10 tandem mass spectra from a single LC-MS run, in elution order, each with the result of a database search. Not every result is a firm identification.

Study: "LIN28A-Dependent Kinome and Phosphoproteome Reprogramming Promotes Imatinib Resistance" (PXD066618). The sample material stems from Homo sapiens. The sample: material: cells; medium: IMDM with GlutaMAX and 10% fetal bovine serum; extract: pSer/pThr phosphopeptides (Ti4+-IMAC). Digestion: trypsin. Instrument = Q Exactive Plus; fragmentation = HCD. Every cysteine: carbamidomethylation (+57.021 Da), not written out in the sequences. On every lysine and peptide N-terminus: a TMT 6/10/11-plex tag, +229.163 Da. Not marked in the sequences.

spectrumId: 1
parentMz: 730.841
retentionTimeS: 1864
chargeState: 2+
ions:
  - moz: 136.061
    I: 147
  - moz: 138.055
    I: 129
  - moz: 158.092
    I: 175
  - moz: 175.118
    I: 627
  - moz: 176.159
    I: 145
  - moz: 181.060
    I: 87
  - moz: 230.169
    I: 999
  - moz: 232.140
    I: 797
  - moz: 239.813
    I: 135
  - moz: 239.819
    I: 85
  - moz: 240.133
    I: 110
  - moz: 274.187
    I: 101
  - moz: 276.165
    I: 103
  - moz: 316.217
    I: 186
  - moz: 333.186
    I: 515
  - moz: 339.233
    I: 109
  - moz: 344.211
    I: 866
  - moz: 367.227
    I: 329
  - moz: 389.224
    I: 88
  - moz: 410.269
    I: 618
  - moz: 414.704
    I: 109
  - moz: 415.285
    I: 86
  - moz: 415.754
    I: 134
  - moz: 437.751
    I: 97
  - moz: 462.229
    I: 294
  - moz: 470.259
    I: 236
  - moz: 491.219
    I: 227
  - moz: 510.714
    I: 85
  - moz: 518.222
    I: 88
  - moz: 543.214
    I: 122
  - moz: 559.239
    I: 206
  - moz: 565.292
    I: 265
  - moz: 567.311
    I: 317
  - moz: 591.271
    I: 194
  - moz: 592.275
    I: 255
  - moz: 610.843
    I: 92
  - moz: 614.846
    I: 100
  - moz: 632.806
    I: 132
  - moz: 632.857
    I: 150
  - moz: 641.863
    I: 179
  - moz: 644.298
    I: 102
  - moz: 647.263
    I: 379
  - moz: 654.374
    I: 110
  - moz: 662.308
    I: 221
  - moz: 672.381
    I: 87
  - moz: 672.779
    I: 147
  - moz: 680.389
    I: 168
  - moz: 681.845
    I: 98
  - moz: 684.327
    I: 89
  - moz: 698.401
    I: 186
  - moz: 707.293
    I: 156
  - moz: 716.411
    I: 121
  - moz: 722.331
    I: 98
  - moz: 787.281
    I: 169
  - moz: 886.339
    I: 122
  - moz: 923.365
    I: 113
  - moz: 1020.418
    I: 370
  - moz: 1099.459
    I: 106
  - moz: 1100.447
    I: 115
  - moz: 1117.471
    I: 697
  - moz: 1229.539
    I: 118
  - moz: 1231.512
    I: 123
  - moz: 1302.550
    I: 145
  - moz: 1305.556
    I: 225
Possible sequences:
#1 NPPSESEGSDGR - leaning, 75%
#2 anything else - doubtful, 25%
Peaks accounted for:
158.092,y1-NH3
175.118,y1
230.169,tag ion
232.140,y2
316.217,a1
344.211,b1
491.219,y5
510.714,y10(2+)
559.239,y11(2+)
707.293,y7
722.331,precursor-NH3(2+)
923.365,y9
1020.418,y10
1099.459,y11-H2O
1100.447,y11-NH3
1117.471,y11
1229.539,b10

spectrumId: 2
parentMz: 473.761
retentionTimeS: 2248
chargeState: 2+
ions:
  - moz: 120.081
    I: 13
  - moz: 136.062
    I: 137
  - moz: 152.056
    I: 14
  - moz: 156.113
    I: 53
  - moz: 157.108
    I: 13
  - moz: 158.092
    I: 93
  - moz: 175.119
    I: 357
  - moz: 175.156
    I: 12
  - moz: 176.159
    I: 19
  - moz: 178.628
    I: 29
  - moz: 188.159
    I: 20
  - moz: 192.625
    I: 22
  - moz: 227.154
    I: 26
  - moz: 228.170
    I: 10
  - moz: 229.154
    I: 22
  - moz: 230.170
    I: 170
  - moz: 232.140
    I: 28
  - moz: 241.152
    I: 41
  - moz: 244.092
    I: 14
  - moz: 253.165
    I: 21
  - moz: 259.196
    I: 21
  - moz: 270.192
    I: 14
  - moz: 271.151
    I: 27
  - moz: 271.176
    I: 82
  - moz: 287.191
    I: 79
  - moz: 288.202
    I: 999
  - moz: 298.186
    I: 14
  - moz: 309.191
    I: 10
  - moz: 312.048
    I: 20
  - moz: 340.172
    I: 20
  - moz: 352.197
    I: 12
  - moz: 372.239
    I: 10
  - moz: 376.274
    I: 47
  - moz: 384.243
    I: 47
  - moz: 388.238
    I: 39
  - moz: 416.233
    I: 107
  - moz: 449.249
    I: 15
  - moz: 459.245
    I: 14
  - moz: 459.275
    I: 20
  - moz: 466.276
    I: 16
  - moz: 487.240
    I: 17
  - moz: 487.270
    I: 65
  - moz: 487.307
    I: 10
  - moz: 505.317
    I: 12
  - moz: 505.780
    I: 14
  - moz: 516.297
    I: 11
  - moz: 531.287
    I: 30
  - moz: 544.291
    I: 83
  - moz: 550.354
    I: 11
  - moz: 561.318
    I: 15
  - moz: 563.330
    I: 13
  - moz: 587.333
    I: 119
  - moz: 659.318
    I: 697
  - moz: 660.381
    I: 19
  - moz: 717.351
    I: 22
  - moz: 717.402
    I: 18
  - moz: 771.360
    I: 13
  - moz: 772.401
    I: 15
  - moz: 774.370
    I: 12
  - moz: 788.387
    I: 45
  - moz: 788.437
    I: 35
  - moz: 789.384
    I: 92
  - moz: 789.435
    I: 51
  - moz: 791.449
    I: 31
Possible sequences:
#1 GEAGDLR - leaning, 75%
#2 anything else - doubtful, 25%
Peaks accounted for:
157.108,y1-H2O
158.092,y1-NH3
175.119,y1
230.170,tag ion
244.092,int(AGD)
259.196,a1
270.192,y2-H2O
271.176,y2-NH3
287.191,b1
288.202,y2
388.238,a2
416.233,b2
459.275,a3
487.270,b3
516.297,a4
531.287,y5
544.291,b4
659.318,b5
772.401,b6

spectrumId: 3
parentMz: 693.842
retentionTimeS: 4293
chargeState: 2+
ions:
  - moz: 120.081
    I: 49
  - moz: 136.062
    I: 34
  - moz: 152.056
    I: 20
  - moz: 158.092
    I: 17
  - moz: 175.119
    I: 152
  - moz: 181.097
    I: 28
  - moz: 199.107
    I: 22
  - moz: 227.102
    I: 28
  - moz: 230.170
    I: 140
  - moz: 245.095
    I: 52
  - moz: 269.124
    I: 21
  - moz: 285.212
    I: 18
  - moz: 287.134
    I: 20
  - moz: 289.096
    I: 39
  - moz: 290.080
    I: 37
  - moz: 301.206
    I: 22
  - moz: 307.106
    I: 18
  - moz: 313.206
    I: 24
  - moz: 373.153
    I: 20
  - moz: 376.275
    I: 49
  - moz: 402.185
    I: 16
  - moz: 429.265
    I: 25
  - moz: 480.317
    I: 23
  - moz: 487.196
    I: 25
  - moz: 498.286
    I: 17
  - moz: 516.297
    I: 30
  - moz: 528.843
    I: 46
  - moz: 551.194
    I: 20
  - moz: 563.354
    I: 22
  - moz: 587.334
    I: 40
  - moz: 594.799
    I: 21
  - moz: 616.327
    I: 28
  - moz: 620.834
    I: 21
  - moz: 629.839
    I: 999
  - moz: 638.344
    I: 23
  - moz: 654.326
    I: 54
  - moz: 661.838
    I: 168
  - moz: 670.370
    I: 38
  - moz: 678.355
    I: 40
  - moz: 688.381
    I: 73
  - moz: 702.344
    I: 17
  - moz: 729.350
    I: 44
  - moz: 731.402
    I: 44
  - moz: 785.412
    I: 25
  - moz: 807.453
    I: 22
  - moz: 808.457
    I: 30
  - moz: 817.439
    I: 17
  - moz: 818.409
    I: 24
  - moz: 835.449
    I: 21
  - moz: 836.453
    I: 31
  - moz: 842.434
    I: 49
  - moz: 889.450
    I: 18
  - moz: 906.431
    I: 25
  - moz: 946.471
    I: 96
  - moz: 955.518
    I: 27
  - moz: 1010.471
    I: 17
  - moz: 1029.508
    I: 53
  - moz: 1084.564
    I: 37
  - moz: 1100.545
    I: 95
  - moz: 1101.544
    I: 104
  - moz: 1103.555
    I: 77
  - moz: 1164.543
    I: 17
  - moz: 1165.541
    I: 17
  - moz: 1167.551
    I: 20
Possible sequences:
#1 M[Oxidation]GAGM[Oxidation]GFGLER - doubtful, 35%
#2 anything else - leaning, 65%
Peaks accounted for:
120.081,imm F
158.092,y1-NH3
175.119,y1
230.170,tag ion
287.134,y2-NH3
498.286,b4-CH4SO
661.838,precursor-CH4SO(2+)
678.355,y6
702.344,b6-CH4SO
889.450,y9-CH4SO
906.431,b8-CH4SO
946.471,y10-CH4SO
1010.471,y10

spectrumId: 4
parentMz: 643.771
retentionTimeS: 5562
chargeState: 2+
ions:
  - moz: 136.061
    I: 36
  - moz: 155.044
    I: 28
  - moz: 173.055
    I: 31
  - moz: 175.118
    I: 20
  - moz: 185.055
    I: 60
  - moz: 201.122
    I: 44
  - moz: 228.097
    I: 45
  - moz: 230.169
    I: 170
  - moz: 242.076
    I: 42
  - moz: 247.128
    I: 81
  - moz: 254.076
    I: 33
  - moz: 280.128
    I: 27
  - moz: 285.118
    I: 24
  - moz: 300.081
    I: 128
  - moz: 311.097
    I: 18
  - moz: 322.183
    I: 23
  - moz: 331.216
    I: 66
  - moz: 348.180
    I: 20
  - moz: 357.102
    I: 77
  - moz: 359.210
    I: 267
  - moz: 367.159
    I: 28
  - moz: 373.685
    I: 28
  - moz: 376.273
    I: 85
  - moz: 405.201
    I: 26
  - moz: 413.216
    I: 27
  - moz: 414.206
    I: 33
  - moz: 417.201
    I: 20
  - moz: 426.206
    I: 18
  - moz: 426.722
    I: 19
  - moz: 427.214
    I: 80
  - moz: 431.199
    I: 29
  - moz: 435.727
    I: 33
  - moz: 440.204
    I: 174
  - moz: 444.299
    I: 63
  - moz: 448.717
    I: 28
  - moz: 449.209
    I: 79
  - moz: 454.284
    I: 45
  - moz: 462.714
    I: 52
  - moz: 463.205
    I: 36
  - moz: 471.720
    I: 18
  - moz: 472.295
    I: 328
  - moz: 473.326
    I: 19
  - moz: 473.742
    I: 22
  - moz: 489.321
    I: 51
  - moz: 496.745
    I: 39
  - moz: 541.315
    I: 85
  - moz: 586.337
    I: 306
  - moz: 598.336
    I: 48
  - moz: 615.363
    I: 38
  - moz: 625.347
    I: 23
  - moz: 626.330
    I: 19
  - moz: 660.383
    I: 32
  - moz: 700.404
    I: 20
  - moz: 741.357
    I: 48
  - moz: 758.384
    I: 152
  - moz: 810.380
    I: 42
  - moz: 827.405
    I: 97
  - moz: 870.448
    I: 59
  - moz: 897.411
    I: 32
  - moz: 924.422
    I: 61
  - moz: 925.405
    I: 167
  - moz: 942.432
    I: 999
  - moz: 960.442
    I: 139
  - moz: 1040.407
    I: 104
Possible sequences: none found

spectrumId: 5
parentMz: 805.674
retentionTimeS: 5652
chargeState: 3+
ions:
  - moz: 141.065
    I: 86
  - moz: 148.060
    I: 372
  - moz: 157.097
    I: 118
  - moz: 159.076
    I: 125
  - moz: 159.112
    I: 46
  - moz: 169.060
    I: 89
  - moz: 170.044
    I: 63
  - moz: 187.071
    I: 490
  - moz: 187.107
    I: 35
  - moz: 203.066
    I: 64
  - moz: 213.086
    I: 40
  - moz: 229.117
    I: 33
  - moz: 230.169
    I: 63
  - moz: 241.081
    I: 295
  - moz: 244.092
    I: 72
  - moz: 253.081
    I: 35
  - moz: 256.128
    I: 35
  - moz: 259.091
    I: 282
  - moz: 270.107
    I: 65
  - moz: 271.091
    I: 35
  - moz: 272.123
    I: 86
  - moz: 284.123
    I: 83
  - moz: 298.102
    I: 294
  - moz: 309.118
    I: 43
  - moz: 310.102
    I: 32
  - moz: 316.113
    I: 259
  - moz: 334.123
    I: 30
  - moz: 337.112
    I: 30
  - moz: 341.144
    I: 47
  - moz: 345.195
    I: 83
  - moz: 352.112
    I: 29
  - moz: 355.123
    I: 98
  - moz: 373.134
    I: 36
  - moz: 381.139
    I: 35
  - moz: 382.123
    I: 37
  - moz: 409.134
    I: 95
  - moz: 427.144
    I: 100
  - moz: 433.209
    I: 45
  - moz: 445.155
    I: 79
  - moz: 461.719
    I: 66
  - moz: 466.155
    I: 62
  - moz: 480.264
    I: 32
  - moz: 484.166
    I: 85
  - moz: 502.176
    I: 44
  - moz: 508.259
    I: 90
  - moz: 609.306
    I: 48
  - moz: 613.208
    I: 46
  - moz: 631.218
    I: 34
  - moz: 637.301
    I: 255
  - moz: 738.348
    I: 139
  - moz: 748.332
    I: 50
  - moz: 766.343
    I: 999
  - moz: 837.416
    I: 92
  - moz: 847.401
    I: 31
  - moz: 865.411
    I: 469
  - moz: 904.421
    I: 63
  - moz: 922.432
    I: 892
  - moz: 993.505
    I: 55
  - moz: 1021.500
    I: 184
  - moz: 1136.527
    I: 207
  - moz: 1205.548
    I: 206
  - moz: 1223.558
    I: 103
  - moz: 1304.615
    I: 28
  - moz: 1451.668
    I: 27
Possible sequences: no reliable match

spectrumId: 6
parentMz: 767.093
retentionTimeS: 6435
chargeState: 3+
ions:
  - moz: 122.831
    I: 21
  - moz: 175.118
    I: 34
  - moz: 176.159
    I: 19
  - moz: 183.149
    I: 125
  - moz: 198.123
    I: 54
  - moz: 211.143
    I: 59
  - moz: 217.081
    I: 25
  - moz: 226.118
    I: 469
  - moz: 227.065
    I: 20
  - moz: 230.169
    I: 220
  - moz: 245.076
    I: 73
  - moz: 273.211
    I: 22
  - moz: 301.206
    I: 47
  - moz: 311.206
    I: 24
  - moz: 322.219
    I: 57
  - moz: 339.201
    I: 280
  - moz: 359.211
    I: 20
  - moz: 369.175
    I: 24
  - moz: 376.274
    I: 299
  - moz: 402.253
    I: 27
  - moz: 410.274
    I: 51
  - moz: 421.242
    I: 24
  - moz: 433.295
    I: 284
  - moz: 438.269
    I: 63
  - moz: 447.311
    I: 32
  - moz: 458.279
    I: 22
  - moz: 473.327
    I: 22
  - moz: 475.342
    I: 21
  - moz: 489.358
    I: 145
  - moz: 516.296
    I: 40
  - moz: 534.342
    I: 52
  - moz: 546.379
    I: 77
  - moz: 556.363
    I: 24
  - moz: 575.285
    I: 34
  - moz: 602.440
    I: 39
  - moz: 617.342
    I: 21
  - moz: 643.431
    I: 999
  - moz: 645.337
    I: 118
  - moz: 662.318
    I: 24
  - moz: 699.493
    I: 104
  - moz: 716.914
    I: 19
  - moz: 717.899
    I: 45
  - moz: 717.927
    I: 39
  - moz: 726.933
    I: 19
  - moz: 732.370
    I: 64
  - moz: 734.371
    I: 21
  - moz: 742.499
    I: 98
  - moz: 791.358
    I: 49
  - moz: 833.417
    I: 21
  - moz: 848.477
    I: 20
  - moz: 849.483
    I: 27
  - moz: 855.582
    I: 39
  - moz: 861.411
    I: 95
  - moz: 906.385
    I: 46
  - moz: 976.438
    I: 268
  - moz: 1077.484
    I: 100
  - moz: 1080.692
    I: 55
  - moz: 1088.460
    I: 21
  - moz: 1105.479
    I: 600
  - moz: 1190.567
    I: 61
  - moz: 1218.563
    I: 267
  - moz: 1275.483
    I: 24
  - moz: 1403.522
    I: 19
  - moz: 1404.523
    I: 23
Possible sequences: no peptide assigned

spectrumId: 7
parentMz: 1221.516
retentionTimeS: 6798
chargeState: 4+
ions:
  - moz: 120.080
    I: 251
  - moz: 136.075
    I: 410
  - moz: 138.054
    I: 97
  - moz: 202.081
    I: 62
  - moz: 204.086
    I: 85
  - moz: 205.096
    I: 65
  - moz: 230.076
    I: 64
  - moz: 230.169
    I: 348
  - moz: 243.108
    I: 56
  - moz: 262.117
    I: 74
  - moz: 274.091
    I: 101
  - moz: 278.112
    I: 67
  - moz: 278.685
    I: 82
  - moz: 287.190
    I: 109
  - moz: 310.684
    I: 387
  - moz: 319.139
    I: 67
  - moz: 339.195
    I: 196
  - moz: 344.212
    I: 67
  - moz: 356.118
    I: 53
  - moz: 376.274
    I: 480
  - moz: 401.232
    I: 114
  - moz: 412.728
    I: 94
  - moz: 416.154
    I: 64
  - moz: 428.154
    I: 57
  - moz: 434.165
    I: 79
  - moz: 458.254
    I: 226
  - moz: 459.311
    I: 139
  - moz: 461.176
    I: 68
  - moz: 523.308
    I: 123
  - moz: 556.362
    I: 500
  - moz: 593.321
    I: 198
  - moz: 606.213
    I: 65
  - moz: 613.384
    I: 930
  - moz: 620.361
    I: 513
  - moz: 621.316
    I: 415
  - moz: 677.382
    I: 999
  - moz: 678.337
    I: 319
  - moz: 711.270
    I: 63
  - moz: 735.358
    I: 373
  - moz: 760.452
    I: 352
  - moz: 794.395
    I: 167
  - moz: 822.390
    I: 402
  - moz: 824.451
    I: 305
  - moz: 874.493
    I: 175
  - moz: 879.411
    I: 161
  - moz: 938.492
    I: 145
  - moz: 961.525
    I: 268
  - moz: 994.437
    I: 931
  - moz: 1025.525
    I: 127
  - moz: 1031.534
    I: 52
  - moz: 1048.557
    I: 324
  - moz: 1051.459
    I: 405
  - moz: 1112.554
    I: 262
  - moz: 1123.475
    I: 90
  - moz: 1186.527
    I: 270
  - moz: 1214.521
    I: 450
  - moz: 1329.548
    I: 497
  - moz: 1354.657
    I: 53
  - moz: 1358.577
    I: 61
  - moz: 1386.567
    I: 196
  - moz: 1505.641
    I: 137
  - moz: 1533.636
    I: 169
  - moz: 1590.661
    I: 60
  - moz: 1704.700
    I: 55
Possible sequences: no peptide assigned

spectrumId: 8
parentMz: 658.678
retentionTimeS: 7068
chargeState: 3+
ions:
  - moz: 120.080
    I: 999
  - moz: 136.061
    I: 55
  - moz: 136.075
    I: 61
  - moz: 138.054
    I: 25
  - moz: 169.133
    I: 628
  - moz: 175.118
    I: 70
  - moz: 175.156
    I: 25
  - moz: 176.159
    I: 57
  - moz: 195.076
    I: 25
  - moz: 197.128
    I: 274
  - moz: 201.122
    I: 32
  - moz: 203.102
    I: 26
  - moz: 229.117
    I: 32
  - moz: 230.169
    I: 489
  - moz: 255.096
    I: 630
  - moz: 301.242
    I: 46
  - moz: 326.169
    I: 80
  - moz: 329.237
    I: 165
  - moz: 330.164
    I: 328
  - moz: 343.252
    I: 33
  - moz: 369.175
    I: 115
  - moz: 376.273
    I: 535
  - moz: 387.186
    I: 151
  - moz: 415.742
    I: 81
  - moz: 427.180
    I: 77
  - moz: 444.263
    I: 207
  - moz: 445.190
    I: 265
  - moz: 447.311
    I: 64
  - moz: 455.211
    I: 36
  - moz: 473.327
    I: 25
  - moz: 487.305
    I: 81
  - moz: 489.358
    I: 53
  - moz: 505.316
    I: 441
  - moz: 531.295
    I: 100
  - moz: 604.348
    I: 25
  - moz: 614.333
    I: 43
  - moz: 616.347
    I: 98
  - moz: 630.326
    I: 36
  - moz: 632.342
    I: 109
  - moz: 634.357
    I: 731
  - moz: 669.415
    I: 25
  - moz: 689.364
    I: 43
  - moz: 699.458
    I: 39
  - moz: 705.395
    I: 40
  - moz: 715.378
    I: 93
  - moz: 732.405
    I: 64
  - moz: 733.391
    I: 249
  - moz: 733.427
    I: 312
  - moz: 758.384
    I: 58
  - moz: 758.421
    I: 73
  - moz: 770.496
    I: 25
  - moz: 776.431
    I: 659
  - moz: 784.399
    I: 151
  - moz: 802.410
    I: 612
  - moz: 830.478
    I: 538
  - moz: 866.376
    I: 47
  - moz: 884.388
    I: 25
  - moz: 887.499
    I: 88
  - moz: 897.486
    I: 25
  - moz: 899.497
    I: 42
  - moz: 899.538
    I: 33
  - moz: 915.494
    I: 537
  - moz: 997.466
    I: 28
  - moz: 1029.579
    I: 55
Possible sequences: not identified

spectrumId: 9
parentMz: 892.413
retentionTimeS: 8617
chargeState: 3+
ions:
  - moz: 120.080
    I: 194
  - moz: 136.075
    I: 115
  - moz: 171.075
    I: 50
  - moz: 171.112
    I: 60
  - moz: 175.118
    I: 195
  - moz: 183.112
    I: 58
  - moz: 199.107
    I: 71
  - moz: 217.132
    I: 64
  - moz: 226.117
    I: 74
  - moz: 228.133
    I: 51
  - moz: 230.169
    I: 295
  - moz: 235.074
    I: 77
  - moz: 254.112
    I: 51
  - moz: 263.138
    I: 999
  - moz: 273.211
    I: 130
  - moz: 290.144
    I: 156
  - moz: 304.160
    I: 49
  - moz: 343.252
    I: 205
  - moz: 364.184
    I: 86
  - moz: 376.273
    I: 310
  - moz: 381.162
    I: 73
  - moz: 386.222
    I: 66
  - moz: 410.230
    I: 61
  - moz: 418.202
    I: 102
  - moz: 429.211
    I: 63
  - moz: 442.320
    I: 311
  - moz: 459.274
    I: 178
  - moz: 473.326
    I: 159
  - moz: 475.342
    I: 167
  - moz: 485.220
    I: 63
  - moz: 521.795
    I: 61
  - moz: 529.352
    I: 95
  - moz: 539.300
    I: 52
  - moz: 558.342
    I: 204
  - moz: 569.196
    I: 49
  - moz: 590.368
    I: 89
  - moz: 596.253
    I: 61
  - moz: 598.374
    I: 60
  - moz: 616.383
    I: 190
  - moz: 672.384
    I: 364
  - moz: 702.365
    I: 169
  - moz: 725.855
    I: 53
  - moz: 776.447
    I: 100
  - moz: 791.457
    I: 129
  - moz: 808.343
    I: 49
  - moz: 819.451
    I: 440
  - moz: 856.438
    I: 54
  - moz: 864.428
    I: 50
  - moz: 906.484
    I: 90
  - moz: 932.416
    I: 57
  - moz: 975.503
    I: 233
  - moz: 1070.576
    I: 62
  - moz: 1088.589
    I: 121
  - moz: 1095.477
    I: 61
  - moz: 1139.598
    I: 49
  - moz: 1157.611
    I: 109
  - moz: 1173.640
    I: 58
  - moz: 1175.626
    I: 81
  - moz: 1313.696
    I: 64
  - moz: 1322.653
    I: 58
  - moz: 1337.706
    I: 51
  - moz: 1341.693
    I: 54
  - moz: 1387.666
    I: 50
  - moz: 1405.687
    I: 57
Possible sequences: unidentified

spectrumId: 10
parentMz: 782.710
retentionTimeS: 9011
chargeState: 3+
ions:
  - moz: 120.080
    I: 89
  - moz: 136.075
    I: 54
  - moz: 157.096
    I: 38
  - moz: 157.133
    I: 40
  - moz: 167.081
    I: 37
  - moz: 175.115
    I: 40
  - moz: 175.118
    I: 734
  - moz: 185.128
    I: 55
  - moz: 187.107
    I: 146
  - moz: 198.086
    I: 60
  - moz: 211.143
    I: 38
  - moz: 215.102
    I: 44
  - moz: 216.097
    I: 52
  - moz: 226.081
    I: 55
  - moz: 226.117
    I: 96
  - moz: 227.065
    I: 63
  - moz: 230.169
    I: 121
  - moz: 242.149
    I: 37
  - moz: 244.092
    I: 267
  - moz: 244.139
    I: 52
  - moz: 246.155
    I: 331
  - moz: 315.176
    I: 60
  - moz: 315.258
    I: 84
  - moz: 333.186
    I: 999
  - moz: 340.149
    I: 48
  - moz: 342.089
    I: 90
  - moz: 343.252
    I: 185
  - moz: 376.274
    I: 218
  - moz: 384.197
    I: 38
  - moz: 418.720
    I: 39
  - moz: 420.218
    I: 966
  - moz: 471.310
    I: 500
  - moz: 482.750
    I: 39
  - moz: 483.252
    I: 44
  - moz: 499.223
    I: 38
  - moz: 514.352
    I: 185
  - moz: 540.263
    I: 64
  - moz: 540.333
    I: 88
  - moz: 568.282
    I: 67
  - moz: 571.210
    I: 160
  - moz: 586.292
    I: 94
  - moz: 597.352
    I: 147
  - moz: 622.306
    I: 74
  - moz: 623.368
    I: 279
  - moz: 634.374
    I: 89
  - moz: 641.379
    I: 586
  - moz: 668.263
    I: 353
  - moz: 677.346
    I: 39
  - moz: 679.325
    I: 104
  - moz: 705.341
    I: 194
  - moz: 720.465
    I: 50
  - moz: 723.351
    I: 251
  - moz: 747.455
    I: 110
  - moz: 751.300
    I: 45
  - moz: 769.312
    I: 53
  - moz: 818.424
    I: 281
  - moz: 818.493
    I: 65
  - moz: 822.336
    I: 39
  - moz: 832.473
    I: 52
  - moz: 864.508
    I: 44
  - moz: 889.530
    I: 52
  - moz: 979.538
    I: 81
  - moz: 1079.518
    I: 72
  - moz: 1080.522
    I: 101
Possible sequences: unidentified